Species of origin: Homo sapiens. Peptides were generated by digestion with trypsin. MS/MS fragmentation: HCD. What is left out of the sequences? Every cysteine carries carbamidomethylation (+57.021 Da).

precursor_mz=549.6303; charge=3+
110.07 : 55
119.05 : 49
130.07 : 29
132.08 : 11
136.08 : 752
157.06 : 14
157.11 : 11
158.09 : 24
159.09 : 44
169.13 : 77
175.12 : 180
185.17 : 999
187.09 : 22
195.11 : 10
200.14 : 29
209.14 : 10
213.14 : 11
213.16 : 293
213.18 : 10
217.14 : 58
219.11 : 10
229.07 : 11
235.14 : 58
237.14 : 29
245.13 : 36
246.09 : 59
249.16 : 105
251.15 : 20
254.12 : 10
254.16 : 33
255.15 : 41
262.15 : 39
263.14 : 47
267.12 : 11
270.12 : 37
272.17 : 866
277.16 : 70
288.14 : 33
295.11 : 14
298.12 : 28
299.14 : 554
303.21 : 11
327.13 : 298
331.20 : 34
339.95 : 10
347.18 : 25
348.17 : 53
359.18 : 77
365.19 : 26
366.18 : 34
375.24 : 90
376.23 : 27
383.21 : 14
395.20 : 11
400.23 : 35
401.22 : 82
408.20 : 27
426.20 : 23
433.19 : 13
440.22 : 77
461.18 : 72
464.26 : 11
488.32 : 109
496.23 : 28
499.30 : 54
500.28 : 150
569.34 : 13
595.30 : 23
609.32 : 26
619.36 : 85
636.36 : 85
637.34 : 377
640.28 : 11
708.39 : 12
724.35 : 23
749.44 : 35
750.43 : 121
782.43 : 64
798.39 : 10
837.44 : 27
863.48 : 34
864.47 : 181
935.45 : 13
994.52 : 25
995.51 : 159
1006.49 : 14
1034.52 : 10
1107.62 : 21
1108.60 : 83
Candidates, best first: {"IVYYLMNIHVQ(deam)PR": "98%"}
Chemical formula: C77H119N19O19S | Mass error: +2.4 ppm | Order not fixed by the main ion series: I1-V2
Identified fragments: 110.07 [immonium H] | 136.08 [immonium Y] | 157.11 [y1-H2O] | 158.09 [y1-NH3] | 175.12 [y1] | 185.17 [a2] | 209.14 [internal HV-CO] | 213.16 [b2] | 217.14 [internal LM-CO] | 235.14 [internal VY-CO] | 237.14 [internal HV] | 245.13 [internal LM] | 246.09 [internal MN] | 249.16 [internal YL-CO] | 251.15 [internal IH] | 254.16 [y2-H2O] | 255.15 [y2-NH3] | 263.14 [internal VY] | 272.17 [y2] | 277.16 [internal YL] | 299.14 [internal YY-CO] | 327.13 [internal YY] | 359.18 [internal LMN] | 365.19 [internal NIH] | 366.18 [internal HVQ(deam)] | 383.21 [y3-H2O] | 401.22 [y3] | 408.20 [internal YLM] | 426.20 [internal VYY] | 440.22 [internal YYL] | 464.26 [internal NIHV] | 496.23 [internal MNIH] | 500.28 [y4] | 637.34 [y5] | 750.43 [y6] | 864.47 [y7] | 995.51 [y8] | 1108.60 [y9]